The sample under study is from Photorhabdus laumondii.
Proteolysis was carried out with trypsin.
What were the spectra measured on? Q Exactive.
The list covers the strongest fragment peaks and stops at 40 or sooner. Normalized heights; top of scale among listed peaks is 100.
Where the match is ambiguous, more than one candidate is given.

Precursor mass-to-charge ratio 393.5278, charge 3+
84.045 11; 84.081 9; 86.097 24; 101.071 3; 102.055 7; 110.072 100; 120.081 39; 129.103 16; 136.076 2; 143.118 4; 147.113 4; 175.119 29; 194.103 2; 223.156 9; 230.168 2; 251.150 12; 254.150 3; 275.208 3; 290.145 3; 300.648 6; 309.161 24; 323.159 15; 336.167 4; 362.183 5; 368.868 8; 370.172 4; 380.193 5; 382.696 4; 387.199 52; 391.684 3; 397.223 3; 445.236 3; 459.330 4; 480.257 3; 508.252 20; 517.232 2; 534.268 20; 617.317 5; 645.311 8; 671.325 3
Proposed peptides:
- HLEQHFPDR (very high)
Elemental formula: C52H75N17O15
Bonds covered: 7 of 8
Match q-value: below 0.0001
Organism: Photorhabdus laumondii
Measured neutral mass: 1177.562 Da
Order not fixed by the main ion series: H1-L2
Explained peaks: {"84.045": "imm. E-H2O", "86.097": "imm. L/I", "101.071": "imm. Q", "102.055": "imm. E", "110.072": "imm. H", "120.081": "imm. F", "175.119": "y(1)", "194.103": "y(3)^2", "223.156": "a(2)", "251.150": "b(2)", "290.145": "y(2)", "323.159": "b(5)^2", "336.167": "y(5)^2", "362.183": "b(3)-H2O", "370.172": "y(3)-NH3", "380.193": "b(3)", "387.199": "y(3)", "391.684": "y(6)-NH3^2", "480.257": "a(4)", "508.252": "b(4)", "534.268": "y(4)", "617.317": "a(5)", "645.311": "b(5)", "671.325": "y(5)"}